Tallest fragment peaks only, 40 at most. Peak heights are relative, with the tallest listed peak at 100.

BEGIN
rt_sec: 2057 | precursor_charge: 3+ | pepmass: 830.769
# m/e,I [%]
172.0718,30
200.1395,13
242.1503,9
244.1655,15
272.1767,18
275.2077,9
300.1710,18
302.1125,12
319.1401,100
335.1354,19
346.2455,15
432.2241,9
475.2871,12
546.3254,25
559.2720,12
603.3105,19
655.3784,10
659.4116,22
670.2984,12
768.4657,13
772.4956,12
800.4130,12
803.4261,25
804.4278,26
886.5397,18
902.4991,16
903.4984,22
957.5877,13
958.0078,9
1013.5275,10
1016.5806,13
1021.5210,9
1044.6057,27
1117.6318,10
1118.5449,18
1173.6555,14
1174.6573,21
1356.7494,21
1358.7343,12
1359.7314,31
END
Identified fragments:
172.0718,b2
200.1395,AK internal
242.1503,IQ internal
275.2077,y2
302.1125,b3-NH3
319.1401,b3
346.2455,y3
432.2241,b4
475.2871,y4
546.3254,y5
659.4116,y6
772.4956,y7
886.5397,y8
1021.5210,y19-NH3++
1044.6057,y10
1118.5449,b10
Best candidate: NGFIQSLKDDP(ox)SQSANLLAEAKK
Probability correct: 40%
Not ruled out: something unlisted, probability 60%

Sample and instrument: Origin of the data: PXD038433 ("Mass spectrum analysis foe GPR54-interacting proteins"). Species of origin: Mus musculus. The sample: strain: RAW264.7; material: macrophage cell line whole-cell lysate; time: 20 minutes; extract: anti-Gpr54 immunoprecipitation, on-bead tryptic digest. Protein cleavage by trypsin. Data were collected with HCD fragmentation on Q Exactive.